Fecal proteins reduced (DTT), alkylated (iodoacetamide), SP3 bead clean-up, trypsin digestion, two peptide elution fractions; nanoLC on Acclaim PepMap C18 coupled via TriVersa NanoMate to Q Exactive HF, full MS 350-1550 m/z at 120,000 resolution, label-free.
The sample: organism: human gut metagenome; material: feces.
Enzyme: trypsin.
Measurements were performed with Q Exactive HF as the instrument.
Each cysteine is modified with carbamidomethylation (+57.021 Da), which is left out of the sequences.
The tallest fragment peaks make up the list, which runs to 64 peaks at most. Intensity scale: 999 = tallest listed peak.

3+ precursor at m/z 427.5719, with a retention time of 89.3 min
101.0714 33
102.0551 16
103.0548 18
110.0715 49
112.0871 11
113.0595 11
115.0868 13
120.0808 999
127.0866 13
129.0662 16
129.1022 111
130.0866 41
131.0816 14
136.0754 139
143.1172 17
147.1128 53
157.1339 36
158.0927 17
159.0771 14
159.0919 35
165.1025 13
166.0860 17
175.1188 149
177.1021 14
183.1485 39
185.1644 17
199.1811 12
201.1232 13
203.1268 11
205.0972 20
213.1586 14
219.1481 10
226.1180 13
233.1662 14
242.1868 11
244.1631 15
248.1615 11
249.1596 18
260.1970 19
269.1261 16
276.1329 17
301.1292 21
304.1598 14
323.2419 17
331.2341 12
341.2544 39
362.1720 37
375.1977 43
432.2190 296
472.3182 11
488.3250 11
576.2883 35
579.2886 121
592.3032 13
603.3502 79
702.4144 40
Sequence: KLVFDVFGAER (confidence 99%)
PTMs: none | Calculated mass: 1279.6925 Da | Error: +1.1 ppm | Precursor neutral mass: 1279.694 Da | Order not fixed by the main ion series: K1-L2
Fragment assignments: int GA-28 (101.0714); immonium E (102.0551); immonium R-17 (112.0871); immonium F (120.0808); int GA (129.0662); y1-17 (158.0927); y1 (175.1188); int FG-28 (177.1021); int LV-28 (185.1644); int FG (205.0972); int LV (213.1586); b2 (242.1868); int FGA (276.1329); y2 (304.1598); b3-18 (323.2419); b3 (341.2544); int VFD (362.1720); y3 (375.1977); y4 (432.2190); b4 (488.3250); y5 (579.2886); b5 (603.3502); b6 (702.4144)